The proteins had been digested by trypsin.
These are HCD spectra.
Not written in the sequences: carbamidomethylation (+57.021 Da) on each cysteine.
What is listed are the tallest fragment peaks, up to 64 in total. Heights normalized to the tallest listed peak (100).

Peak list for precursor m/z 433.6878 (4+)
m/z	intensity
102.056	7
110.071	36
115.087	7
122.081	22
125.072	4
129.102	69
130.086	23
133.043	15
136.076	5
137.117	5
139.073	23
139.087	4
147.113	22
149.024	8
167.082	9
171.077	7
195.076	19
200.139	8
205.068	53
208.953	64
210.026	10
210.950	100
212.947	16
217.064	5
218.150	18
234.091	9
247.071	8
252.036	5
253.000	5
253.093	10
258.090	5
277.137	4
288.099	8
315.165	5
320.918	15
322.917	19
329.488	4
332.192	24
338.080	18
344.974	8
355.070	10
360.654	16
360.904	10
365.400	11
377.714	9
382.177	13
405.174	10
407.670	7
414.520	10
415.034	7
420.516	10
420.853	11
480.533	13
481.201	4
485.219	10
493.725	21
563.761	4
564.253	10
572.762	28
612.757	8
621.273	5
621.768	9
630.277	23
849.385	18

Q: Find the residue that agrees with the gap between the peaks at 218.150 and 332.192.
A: A difference of 114.042 is observed; it matches asparagine (N), residue mass 114.043.

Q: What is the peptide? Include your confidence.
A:
1. NPCTDGTHDCNKNAK [almost certain, 99%]

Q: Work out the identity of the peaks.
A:
147.113	y1
218.150	y2
332.192	y3
849.385	y7
493.725	y8++
329.488	y8+++
572.762	y10++
382.177	y10+++
630.277	y11++
420.516	y11+++
405.174	y14++++
129.102	y1-H2O
130.086	y1-NH3
200.139	y2-H2O
315.165	y3-NH3
485.219	y8-NH3++
563.761	y10-H2O++
564.253	y10-NH3++
621.273	y11-H2O++
621.768	y11-NH3++
195.076	b2-NH3
110.071	imm H
133.043	imm C(cam)
420.853	y11+++ M+1